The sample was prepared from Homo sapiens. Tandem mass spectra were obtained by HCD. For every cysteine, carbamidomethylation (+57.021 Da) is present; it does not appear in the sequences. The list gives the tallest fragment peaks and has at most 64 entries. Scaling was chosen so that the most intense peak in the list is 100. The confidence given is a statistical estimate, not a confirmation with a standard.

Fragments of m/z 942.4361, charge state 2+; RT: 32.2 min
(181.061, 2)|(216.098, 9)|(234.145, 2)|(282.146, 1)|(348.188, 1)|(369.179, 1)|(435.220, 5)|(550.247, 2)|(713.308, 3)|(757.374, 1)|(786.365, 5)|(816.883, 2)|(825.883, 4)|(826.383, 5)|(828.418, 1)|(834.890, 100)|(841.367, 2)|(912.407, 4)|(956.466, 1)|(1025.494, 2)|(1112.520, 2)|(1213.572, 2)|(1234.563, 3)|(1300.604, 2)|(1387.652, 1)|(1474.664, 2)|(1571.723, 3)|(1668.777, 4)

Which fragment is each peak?
234.145 [y2]; 348.188 [y3]; 435.220 [y4]; 550.247 [y5]; 713.308 [y6]; 841.367 [y7]; 912.407 [y8]; 1025.494 [y9]; 1112.520 [y10]; 1213.572 [y11]; 1300.604 [y12]; 1474.664 [y14]; 1571.723 [y15]; 786.365 [y15(2+)]; 1668.777 [y16]; 834.890 [y16(2+)]; 216.098 [b2]; 825.883 [y16-18(2+)]; 826.383 [y16-17(2+)]; 282.146 [PPS internal]; 369.179 [PPSS internal]

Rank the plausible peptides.
- SQPPSSSTSLAQYDSNSK	99%

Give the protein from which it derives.
Cytoplasmic tyrosine-protein kinase BMX (BMX, P51813), residues 204 to 221.

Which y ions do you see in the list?
y2, y3, y4, y5, y6, y7, y8, y9, y10, y11, y12, y14, y15 and y16.

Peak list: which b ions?
b2.

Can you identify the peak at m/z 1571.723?
The signal at m/z 1571.723 corresponds to y15, namely the last 15 residues (PSSSTSLAQYDSNSK), charge 1+.